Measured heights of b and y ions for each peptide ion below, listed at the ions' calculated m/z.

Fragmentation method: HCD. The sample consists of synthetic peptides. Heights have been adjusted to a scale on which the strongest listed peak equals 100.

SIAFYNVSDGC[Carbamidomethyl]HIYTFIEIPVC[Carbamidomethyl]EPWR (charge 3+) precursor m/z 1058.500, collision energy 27
175.119 2 y1+
201.123 10 b2+
272.160 13 b3+
419.229 6 b4+
458.251 4 y3+
472.226 12 y7++
528.768 2 y8++
747.324 7 y5+
864.888 5 b15++
938.422 4 b16++
943.445 100 y7+
1056.530 14 y8+
1059.485 3 b18++
1089.019 3 y17++
1185.572 23 y9+
1190.048 9 y19++
1239.583 4 y20++
1296.604 13 y21++
1298.656 9 y10+
1378.136 15 y22++
1445.725 6 y11+
1451.670 7 y23++
1487.189 7 y24++
1546.772 3 y12+
1709.836 6 y13+

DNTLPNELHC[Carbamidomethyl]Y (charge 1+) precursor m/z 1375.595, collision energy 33
230.077 10 b2+
331.125 23 b3+
342.112 30 y2+
444.209 6 b4+
479.171 100 y3+
592.255 21 y4+
655.305 1 b6+
721.297 8 y5+
784.347 8 b7+
835.340 7 y6+
897.431 4 b8+
932.393 93 y7+
1034.490 12 b9+
1045.477 6 y8+
1146.525 3 y9+
1194.521 6 b10+
1260.568 4 y10+

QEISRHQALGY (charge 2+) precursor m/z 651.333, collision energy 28
182.081 15 y1+
239.103 20 y2+
258.108 22 b2+
352.187 11 y3+
371.193 7 b3+
376.196 5 b6++
423.224 7 y4+
440.225 30 b7++
475.744 100 b8++
522.783 13 y9++
532.286 79 b9++
551.282 9 y5+
560.797 54 b10++
587.304 5 y10++
614.326 6 b5+
688.341 6 y6+
751.385 21 b6+
844.442 9 y7+
879.443 21 b7+
931.474 27 y8+
950.480 17 b8+
1044.558 38 y9+
1173.601 5 y10+

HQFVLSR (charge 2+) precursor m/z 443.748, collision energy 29
175.119 13 y1+
237.655 1 y4++
262.151 6 y2+
266.125 37 b2+
375.235 9 y3+
413.193 5 b3+
474.303 18 y4+
512.262 4 b4+
621.372 100 y5+
625.346 2 b5+
712.378 1 b6+
749.430 82 y6+

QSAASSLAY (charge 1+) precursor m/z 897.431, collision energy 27
182.081 2 y1+
216.098 22 b2+
253.118 13 y2+
287.135 34 b3+
358.172 69 b4+
366.202 6 y3+
445.204 44 b5+
453.234 10 y4+
532.236 43 b6+
540.266 50 y5+
611.304 27 y6+
645.320 90 b7+
682.341 13 y7+
716.357 100 b8+
769.373 2 y8+

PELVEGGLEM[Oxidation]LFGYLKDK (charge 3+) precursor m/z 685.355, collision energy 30
147.113 21 y1+
227.103 100 b2+
262.140 21 y2+
340.187 55 b3+
390.235 17 y3+
435.740 17 y7++
439.255 22 b4+
503.319 11 y4+
565.799 17 y9++
568.298 10 b5+
625.319 7 b6+
630.321 17 y10++
666.382 10 y5+
682.341 17 b7+
723.404 73 y6+
743.884 26 y13++
795.425 17 b8+
808.405 54 y14++
857.940 36 y15++
870.472 77 y7+
914.482 50 y16++
924.467 23 b9+
954.477 6 b17++
979.003 17 y17++
983.556 29 y8+
1071.503 18 b10+
1130.591 17 y9+
1184.587 8 b11+
1259.634 8 y10+

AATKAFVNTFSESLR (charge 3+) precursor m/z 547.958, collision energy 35
143.081 10 b2+
175.119 17 y1+
222.134 1 b5++
244.129 2 b3+
288.203 3 y2+
296.158 1 y5++
345.203 1 b7++
369.693 2 y6++
372.224 2 b4+
375.235 21 y3+
402.224 2 b8++
443.261 6 b5+
452.748 3 b9++
504.278 22 y4+
590.330 12 b6+
591.310 100 y5+
689.398 13 b7+
699.872 1 y12++
738.378 30 y6+
750.396 1 y13++
803.441 6 b8+
839.426 10 y7+
904.489 4 b9+
953.469 4 y8+
1052.537 1 y9+
1199.605 1 y10+
1270.643 2 y11+

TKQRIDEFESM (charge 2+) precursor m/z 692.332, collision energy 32
150.058 83 y1+
230.150 16 b2+
237.090 100 y2+
358.208 5 b3+
371.714 7 b6++
436.235 25 b7++
509.769 34 b8++
514.310 14 b4+
574.291 53 b9++
617.807 32 b10++
627.394 6 b5+
641.808 4 y10++
742.421 44 b6+
871.463 52 b7+
1018.532 41 b8+
1147.574 64 b9+
1154.515 19 y9+
1234.606 6 b10+

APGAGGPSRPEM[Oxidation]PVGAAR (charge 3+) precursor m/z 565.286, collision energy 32
169.097 14 b2+
175.119 4 y1+
226.119 24 b3+
246.156 1 y2+
285.672 2 y6++
297.156 10 b4+
354.177 2 b5+
374.215 5 y4+
376.196 1 b9++
411.199 2 b6+
472.237 2 y9++
473.283 1 y5+
489.244 1 b11++
508.251 1 b7+
550.287 1 y10++
562.761 2 b12++
570.336 10 y6+
593.803 2 y11++
642.330 22 y12++
670.841 20 y13++
689.333 1 b15++
699.351 73 y14++
717.371 3 y7+
724.851 1 b16++
734.870 27 y15++
763.381 100 y16++
811.907 6 y17++
846.414 1 y8+
943.467 3 y9+
1124.515 1 b12+